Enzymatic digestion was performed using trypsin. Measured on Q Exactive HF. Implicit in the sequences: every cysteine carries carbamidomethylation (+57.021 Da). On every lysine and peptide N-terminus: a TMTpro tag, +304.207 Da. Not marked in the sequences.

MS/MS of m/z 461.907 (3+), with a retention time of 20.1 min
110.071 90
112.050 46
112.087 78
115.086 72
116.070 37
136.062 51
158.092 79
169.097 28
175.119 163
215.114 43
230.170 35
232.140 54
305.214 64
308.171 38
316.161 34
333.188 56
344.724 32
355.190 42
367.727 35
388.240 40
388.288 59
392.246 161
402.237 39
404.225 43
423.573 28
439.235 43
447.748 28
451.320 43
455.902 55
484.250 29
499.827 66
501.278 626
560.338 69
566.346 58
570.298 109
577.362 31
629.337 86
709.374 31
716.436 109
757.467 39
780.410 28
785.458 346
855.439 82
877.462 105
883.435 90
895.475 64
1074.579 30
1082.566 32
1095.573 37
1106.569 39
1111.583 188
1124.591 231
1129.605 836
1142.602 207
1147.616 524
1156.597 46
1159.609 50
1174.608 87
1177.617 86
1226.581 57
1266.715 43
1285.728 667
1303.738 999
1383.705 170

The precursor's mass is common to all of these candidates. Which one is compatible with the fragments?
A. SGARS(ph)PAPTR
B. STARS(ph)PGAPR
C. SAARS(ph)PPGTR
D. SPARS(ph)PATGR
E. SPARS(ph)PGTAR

The peptide is SPARS(ph)PATGR (D). The matched b and y ions number 2 for A, 2 for B, 3 for C, 9 for D and 7 for E.

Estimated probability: 99%
Ion assignments:
immonium R-NH3	112.087
y1-NH3	158.092
y1	175.119
y2-NH3	215.114
y2	232.140
intact tag	305.214
y3-NH3	316.161
y3	333.188
b1	392.246
y4	404.225
y9-H3PO4²⁺	447.748
parent-H2O³⁺	455.902
y5-NH3	484.250
y5	501.278
b3	560.338
y6-H3PO4	570.298
b4	716.436
b5-H3PO4	785.458
a5	855.439
b5	883.435
parent	1383.705